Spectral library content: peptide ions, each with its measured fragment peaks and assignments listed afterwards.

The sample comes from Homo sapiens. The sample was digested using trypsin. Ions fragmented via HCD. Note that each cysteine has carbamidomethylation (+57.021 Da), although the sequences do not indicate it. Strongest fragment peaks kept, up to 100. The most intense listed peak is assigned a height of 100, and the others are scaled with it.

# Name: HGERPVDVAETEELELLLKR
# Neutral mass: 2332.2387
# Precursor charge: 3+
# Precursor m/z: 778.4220
110.072 ... 28 <Imm-H> / 129.103 ... 5 / 175.119 ... 39 <y1> / 195.089 ... 7 <b2> / 203.102 ... 4 <internal-ET-28>
213.089 ... 4 <internal-ET-18> / 215.140 ... 4 <internal-EL-28> / 231.098 ... 10 <internal-ET> / 242.186 ... 3 <internal-LK> / 243.135 ... 6 <internal-EL>
259.094 ... 5 <internal-EE> / 303.214 ... 23 <y2> / 321.737 ... 4 <y5^2> / 324.129 ... 5 <b3> / 360.141 ... 9 <internal-ETE>
377.252 ... 4 <y6-18^2> / 386.256 ... 4 <y6^2> / 396.194 ... 51 <b7^2> / 416.299 ... 35 <y3> / 431.734 ... 5
442.802 ... 14 <y7^2> / 445.729 ... 36 <b8^2> / 467.252 ... 5 / 480.233 ... 9 <b4> / 481.247 ... 66 <b9^2>
498.317 ... 5 <y8-18^2> / 507.322 ... 12 <y8^2> / 529.383 ... 45 <y4> / 531.772 ... 12 / 545.769 ... 97 <b10^2>
562.836 ... 5 <y9-18^2> / 571.845 ... 9 <y9^2> / 573.782 ... 5 / 574.285 ... 8 / 587.287 ... 30 <b11-18^2>
596.293 ... 54 <b11^2> / 622.368 ... 22 <y10^2> / 638.803 ... 5 / 642.467 ... 60 <y5> / 646.814 ... 9
651.809 ... 31 <b12-18^2> / 654.320 ... 6 / 660.815 ... 47 <b12^2> / 676.357 ... 6 <b6> / 677.894 ... 4
678.383 ... 4 <y11-17^2> / 686.893 ... 8 <y11^2> / 711.336 ... 8 / 716.330 ... 9 <b13-18^2> / 722.410 ... 6 <y12^2>
725.335 ... 100 <b13^2> / 753.495 ... 4 <y6-18> / 763.741 ... 4 / 764.407 ... 5 / 766.421 ... 6
767.882 ... 6 / 771.511 ... 88 <y6> / 771.948 ... 7 <y13^2> / 772.418 ... 44 <precursor-18^3> / 772.524 ... 23
774.364 ... 4 / 780.068 ... 5 / 781.878 ... 32 <b14^2> / 791.381 ... 37 <b7> / 832.901 ... 5
837.389 ... 5 <b15-18^2> / 846.399 ... 54 <b15^2> / 884.595 ... 67 <y7> / 890.448 ... 20 <b8> / 894.430 ... 4 <b16-17^2>
902.943 ... 25 <b16^2> / 928.009 ... 4 / 933.495 ... 4 <a9> / 953.482 ... 4 / 959.482 ... 15 <b17^2>
961.487 ... 29 <b9> / 995.636 ... 6 <y8-18> / 996.616 ... 5 <y8-17> / 1013.639 ... 58 <y8> / 1016.030 ... 6 <b18^2>
1016.495 ... 6 / 1017.020 ... 4 / 1062.529 ... 6 <a10> / 1080.589 ... 5 / 1089.585 ... 5 <y19-18^2>
1090.117 ... 5 / 1090.530 ... 37 <b10> / 1098.602 ... 19 <y19^2> / 1124.671 ... 5 <y9-18> / 1142.681 ... 41 <y9>
1173.570 ... 6 <b11-18> / 1191.583 ... 6 <b11> / 1243.729 ... 38 <y10> / 1320.623 ... 8 <b12> / 1354.777 ... 4
1372.774 ... 17 <y11> / 1443.806 ... 7 <y12> / 1449.658 ... 8 <b13> / 1450.659 ... 9 <b13 M+1> / 1542.898 ... 4
END
Estimated confidence: 99%

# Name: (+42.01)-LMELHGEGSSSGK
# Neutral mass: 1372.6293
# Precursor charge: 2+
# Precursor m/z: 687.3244
101.072 ... 11 / 110.072 ... 23 <Imm-H> / 120.081 ... 2 / 128.107 ... 17 <a1> / 129.102 ... 16 <y1-18>
130.087 ... 9 <y1-17> / 136.076 ... 6 / 143.118 ... 8 / 147.113 ... 14 <y1> / 157.134 ... 100
159.076 ... 4 / 159.091 ... 2 / 171.113 ... 5 / 175.119 ... 5 / 185.129 ... 58
186.127 ... 4 / 187.072 ... 5 / 193.134 ... 2 / 204.135 ... 13 <y2> / 207.403 ... 9
211.144 ... 10 / 213.142 ... 4 / 215.138 ... 3 / 217.083 ... 6 / 226.119 ... 4
235.144 ... 4 / 241.135 ... 7 / 251.151 ... 2 / 256.166 ... 9 / 259.148 ... 19 <a2>
261.091 ... 3 / 261.155 ... 13 / 263.140 ... 6 / 269.132 ... 9 <b2-18> / 270.109 ... 4
287.142 ... 14 <b2> / 288.119 ... 8 / 291.165 ... 5 <y3> / 313.187 ... 2 / 327.130 ... 3
342.175 ... 3 / 345.142 ... 2 / 346.140 ... 3 / 362.204 ... 30 / 367.197 ... 3
371.194 ... 4 / 378.197 ... 4 <y4> / 385.207 ... 4 / 398.171 ... 4 <b3-18> / 416.184 ... 26 <b3>
423.191 ... 8 <y9^2> / 441.245 ... 3 / 443.225 ... 5 / 461.272 ... 23 / 472.240 ... 3
522.251 ... 7 <y6> / 529.268 ... 4 <b4> / 542.291 ... 3 / 544.256 ... 3 <y11^2> / 558.251 ... 3
560.341 ... 22 / 609.773 ... 5 <y12^2> / 612.260 ... 3 / 629.287 ... 5 / 636.778 ... 2
648.318 ... 2 <b5-18> / 651.294 ... 5 <y7> / 657.323 ... 2 / 659.411 ... 7 / 666.327 ... 4 <b5>
669.309 ... 3 / 678.318 ... 13 <precursor-18^2> / 691.279 ... 3 / 708.315 ... 30 <y8> / 711.334 ... 2
728.350 ... 4 / 755.346 ... 4 / 773.450 ... 13 / 827.358 ... 4 <y9-18> / 829.388 ... 3
844.494 ... 8 / 845.368 ... 28 <y9> / 885.446 ... 5 / 900.494 ... 4 / 901.510 ... 31
958.457 ... 10 <y10> / 977.491 ... 2 / 1002.558 ... 19 / 1013.564 ... 3 / 1069.485 ... 3 <y11-18>
1073.537 ... 4 / 1074.554 ... 14 / 1087.501 ... 14 <y11> / 1099.571 ... 3 / 1112.638 ... 3
1117.585 ... 16 / 1170.616 ... 6 / 1171.585 ... 3 / 1188.625 ... 30 / 1218.545 ... 4 <y12>
END
Estimated confidence: 99%